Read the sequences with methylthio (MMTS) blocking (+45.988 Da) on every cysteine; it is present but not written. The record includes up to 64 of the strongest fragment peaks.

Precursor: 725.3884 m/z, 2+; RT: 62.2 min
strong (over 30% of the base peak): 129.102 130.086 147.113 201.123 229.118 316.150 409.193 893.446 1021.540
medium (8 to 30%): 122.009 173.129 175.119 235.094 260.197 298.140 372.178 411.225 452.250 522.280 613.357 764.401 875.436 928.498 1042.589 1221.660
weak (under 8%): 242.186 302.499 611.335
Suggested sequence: VESLKEELICLK
Match probability: 50%
Lower-ranked matches: VESLKEELLCLK (confidence 50%)
Precursor neutral mass: 1448.762 Da
Fragment annotation for the first candidate: 129.102 y1-H2O+; 130.086 y1-NH3+; 147.113 y1+; 201.123 a2+; 229.118 b2+; 242.186 y2-H2O+; 260.197 y2+; 298.140 b3-H2O+; 316.150 b3+; 372.178 internal-EEL; 409.193 y3+; 411.225 b4-H2O+; 522.280 y4+; 611.335 y10++; 764.401 y6+; 875.436 y7-H2O+; 893.446 y7+; 928.498 b8+; 1021.540 y8+; 1221.660 y10+

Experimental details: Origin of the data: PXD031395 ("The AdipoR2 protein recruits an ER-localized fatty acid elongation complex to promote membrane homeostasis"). Organisms in this study: Caenorhabditis elegans and Homo sapiens. Proteins were subjected to digestion with trypsin. Precursors were fragmented using HCD.